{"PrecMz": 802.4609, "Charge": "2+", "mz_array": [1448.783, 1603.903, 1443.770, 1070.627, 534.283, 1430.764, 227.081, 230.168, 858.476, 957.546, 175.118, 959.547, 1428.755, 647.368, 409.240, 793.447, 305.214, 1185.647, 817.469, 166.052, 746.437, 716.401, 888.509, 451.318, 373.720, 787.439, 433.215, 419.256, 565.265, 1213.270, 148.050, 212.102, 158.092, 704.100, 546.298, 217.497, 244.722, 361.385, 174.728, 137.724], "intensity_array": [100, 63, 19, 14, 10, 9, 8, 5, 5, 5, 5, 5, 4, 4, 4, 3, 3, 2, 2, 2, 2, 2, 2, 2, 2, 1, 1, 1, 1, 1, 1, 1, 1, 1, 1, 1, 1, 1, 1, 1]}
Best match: (tmtpro)-NDIVAAAVLSGNR
ID confidence: 99%
Elemental formula: C62[13C]7H119N19[15N]2O22
Calculated mass: 1602.9014 Da
Explained intensity: 45%
Bond coverage: 10 of 12
Measured neutral mass: 1602.907 Da
Stretches of unproven order: S10-N12
Ion assignments:
158.092 y1-NH3
175.118 y1
305.214 intact tag
419.256 b1
433.215 y4
534.283 b2
546.298 y5
647.368 b3
716.401 y7
746.437 b4
787.439 y8
793.447 parent-H2O++
817.469 b5
858.476 y9
888.509 b6
957.546 y10
959.547 b7
1070.627 y11
1185.647 y12
1603.903 parent

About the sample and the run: enzyme=trypsin. Instrument | Orbitrap Exploris 480. The software merged each recognised isotope cluster into one peak at charge 1.